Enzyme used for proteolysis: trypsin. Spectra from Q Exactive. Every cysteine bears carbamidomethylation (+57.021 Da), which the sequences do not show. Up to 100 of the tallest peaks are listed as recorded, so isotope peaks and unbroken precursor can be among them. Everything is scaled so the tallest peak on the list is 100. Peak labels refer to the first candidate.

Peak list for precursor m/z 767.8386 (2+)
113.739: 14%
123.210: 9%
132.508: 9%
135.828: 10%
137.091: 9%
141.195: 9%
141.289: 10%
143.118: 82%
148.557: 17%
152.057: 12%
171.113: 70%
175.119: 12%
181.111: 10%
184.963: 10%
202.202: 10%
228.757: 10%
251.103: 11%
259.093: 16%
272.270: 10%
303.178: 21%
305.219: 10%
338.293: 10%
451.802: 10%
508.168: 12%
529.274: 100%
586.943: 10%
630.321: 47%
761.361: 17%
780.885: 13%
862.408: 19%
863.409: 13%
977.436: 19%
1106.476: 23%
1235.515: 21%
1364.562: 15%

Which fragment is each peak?
175.119 y1 +R, 303.178 y2 +Q, 529.274 y4 +PE, 630.321 y5 +T, 761.361 y6 +M, 862.408 y7 +T, 977.436 y8 +D, 1106.476 y9 +E, 1235.515 y10 +E, 1364.562 y11 +E, 171.113 b2 +AV, 143.118 a2, 259.093 int. EE, 863.409 y7 isotope

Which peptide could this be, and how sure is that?
AVEEEDTMTPEQR (0.99)

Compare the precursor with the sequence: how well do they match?
We calculate m/z 767.8381, so the error is +0.6 ppm.

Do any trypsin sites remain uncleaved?
Zero missed sites.

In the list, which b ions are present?
b2.

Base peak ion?
The peak at m/z 529.274 belongs to y4, i.e. the last 4 residues (PEQR), charge 1+.